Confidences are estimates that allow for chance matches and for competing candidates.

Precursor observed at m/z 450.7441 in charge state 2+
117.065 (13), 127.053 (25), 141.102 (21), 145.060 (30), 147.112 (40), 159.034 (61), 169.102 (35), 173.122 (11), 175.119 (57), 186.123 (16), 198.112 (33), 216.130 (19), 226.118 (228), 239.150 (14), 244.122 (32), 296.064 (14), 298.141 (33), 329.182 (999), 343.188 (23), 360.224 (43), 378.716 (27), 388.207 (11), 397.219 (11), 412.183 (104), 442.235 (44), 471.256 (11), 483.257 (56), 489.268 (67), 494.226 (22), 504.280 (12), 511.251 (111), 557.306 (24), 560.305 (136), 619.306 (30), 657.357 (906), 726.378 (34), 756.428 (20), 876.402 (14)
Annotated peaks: 117.065 (a2); 145.060 (b2); 147.112 (y1); 226.118 (b3-18); 298.141 (int(PAE)); 329.182 (y6(2+)); 360.224 (y3); 378.716 (y7(2+)); 412.183 (int(PAEN)); 442.235 (p-17(2+)); 471.256 (y4-18); 489.268 (y4); 511.251 (int(PAENV)); 560.305 (y5); 657.357 (y6); 756.428 (y7)
Putative peptide: GSVPAENVK
Confidence in the match: 0.99
Modified residues: none
Formula: C38H65N11O14
Calculated monoisotopic mass: 899.4712 Da
Mass error: +2.7 ppm
Explained intensity: 83%
Bonds covered: 6 of 8
Protein: Transthyretin-like family protein (HPBE_LOCUS4537, A0A183FDZ7)
Species: Heligmosomoides polygyrus
Measured neutral mass: 899.474 Da
Residues whose order the peaks leave open: G1-S2, N7-V8

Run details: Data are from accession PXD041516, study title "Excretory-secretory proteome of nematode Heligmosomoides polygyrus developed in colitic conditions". Species: Heligmosomoides polygyrus bakeri. Sample conditions: material: excretory-secretory products; time: L4 stage (6 days post infection). The sample was digested using trypsin. For these measurements the instrument was LTQ Orbitrap Elite.